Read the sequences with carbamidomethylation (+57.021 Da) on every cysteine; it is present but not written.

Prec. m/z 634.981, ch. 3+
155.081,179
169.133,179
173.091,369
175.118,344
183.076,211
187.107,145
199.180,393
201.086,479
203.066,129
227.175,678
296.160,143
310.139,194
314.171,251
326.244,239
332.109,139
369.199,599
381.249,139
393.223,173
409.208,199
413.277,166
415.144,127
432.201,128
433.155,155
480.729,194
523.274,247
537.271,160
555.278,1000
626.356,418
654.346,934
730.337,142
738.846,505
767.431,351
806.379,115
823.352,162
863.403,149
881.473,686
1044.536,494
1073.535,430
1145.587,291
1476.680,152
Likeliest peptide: EALISDETYNIVWGHR
Estimated confidence: confident
Lower-ranked matches: none
Elemental formula: C85H127N23O27
Calculated mass: 1901.9272 Da
Share of listed intensity explained: 71%
Source protein: DGAT1/2-independent enzyme synthesizing storage lipids (TMEM68, Q96MH6)
Position in protein: 202-217
Measured neutral mass: 1901.921 Da
Annotated peaks:
175.118,y1
369.199,y3
555.278,y4
654.346,y5
767.431,y6
881.473,y7
1044.536,y8
1145.587,y9
1476.680,y12
738.846,y12^2
201.086,b2
314.171,b3
537.271,y4-H2O
730.337,y12-NH3^2
183.076,b2-H2O
296.160,b3-H2O
173.091,a2
199.180,internal LI-CO
203.066,internal SD
227.175,internal LI
332.109,internal SDE
433.155,internal SDET

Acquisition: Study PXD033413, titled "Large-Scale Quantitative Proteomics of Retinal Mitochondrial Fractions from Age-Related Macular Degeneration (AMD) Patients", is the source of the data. Taxon: Homo sapiens. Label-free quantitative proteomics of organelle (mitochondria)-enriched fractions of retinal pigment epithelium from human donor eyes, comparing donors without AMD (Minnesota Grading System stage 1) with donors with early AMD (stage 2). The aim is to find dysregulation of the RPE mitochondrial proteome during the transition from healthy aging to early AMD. Sample details: material: retinal pigment epithelium, organelle-enriched fraction; clinical group: no AMD (Minnesota Grading System stage 1). Proteolysis was carried out with trypsin. Spectra from Orbitrap Fusion Lumos.